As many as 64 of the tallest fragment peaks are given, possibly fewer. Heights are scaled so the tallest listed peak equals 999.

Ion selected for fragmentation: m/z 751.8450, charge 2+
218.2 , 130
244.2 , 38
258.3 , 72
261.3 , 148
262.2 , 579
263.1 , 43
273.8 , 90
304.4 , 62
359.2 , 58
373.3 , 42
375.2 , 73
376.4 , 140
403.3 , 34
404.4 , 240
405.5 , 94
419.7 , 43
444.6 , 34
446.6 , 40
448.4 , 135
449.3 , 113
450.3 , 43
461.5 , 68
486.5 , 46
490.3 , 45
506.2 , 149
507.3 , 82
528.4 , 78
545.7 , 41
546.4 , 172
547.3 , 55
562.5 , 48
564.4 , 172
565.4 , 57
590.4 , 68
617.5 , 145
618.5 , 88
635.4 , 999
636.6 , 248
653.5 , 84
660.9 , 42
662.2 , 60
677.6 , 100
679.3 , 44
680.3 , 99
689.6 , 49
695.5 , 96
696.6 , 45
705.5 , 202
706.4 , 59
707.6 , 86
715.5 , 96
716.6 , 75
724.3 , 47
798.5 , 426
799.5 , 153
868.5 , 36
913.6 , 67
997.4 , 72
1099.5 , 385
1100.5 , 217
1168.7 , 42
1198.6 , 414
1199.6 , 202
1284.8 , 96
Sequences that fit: {"(+304.21)-VGEDYEGGGC(+57.02)R": "99%"}
Mods: an iTRAQ 8-plex tag on the N-terminus and carbamidomethylation on C10 | Error: -1.3 ppm | Intensity explained: 50% | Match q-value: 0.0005
Marked peaks: [(635.4, "y6"), (798.5, "y7"), (1099.5, "y10"), (636.6, "y6 13C"), (404.4, "b1"), (1100.5, "y10 13C"), (705.5, "b4"), (799.5, "y7 13C"), (506.2, "y5"), (617.5, "y6-H2O"), (376.4, "a1"), (448.4, "y8-H2O++"), (449.3, "y4"), (677.6, "a4"), (590.4, "b3"), (461.5, "b2"), (913.6, "y8"), (706.4, "b4 13C"), (562.5, "a3"), (450.3, "y4 13C"), (1168.7, "b9"), (868.5, "b5")]

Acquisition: The analysed material came from Rattus rattus. Recorded for this sample: material: INS-1E insulinoma cells; strain: INS-1E. Proteins were cut into peptides with trypsin. Instrument used: LTQ Orbitrap Velos. Fragmentation used: CID. MS2 resolution: low (0.5 m/z tolerance).